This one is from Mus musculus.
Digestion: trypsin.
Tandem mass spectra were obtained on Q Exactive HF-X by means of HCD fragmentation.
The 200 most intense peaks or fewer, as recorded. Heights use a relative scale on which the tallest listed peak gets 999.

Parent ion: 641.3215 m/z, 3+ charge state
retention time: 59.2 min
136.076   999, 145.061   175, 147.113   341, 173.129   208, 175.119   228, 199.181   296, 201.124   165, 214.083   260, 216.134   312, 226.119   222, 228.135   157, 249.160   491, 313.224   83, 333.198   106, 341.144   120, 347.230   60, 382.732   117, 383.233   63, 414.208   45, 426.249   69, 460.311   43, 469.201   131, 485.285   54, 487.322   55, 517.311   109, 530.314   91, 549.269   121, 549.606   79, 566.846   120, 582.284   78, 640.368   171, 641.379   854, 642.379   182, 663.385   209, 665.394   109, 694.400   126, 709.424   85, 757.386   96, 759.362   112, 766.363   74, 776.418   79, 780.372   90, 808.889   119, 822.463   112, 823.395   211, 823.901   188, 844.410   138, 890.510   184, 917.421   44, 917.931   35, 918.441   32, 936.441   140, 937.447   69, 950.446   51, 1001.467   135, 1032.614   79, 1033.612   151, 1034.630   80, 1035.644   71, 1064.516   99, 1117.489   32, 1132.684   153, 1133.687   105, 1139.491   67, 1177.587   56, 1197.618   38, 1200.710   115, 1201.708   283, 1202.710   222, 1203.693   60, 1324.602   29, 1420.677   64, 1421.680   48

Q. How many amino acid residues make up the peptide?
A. It has 15 residues.

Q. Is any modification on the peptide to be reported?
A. Negative.

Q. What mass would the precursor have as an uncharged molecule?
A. Multiplying (m/z − 1.00728) by 3 gives a neutral mass of 1920.943 Da.

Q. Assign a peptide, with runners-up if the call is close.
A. YLPQDQLQDYQHFVK
How sure: 99%
Could also be: none

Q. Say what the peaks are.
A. 147.113 = y1, 530.314 = y4, 936.441 = y7, 1064.516 = y8, 1177.587 = y9, 1420.677 = y11, 823.395 = y13++, 549.269 = y13+++, 766.363 = y12-NH3++, 249.160 = a2, 341.144 = internal PQD, 469.201 = internal PQDQ, 582.284 = internal PQDQL, 136.076 = imm Y, 549.606 = y13+++ M+1, 823.901 = y13++ M+1, 937.447 = y7 M+1, 1421.680 = y11 M+1